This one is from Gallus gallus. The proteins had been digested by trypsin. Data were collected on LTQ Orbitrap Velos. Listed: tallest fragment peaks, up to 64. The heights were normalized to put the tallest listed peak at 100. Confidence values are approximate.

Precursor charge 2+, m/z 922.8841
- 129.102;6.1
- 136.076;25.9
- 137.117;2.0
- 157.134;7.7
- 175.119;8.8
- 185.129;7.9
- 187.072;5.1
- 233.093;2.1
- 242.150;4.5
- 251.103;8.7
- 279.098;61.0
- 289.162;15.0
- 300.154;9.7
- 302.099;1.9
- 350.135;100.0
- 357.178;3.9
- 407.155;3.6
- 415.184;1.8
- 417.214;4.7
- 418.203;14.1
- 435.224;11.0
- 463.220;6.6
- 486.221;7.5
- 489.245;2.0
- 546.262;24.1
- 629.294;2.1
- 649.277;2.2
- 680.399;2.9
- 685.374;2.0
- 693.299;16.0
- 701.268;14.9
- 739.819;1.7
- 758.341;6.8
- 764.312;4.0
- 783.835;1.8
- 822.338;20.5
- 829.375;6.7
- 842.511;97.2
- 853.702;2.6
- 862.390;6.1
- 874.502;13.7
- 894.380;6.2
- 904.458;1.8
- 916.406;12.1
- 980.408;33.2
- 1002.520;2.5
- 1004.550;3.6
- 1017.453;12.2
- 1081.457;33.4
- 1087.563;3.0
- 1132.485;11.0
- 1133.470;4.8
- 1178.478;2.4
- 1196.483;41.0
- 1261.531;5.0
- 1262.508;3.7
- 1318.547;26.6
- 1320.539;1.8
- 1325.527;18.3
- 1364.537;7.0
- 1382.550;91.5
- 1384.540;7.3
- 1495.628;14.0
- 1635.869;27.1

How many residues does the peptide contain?
Peptide length = 17 residues.

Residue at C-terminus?
It is arginine (R).

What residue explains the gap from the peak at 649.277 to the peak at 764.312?
The spacing comes out at 115.035. That corresponds to aspartate (D), residue mass 115.027.

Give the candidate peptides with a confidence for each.
1) YDALGEDTSAEM[Oxidation]GAENR, 99%

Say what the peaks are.
ion	m/z
b3	350.135
y13	1382.550
b2	279.098
y11	1196.483
y10	1081.457
y9	980.408
y13-CH4SO	1318.547
immonium Y	136.076
y5	546.262
y7	822.338
y12	1325.527
y6	693.299
y2	289.162
y3	418.203
y14	1495.628
y10-CH4SO	1017.453
y9-CH4SO	916.406
y11-CH4SO	1132.485
a4	435.224
DAL internal	300.154
y1	175.119
a2	251.103
AL internal	185.129
AL-CO internal	157.134
y13-H2O	1364.537
y7-CH4SO	758.341
y8-CH4SO	829.375
b4	463.220
DA internal	187.072
y12-CH4SO	1261.531
ALG internal	242.150
b7	764.312
DALG internal	357.178
y11-H2O	1178.478
b6	649.277
y4	489.245
GED internal	302.099
LGED internal	415.184
y15++	783.835

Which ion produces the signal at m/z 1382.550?
The annotation at m/z 1382.550 is y13, which stands for the last 13 residues (GEDTSAEMGAENR), charge 1+.

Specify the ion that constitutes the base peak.
It is b3 at m/z 350.135: the first 3 residues (YDA), charge 1+.

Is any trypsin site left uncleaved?
Missed sites: 0.

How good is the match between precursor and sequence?
Computed m/z 922.8838, giving +0.3 ppm error.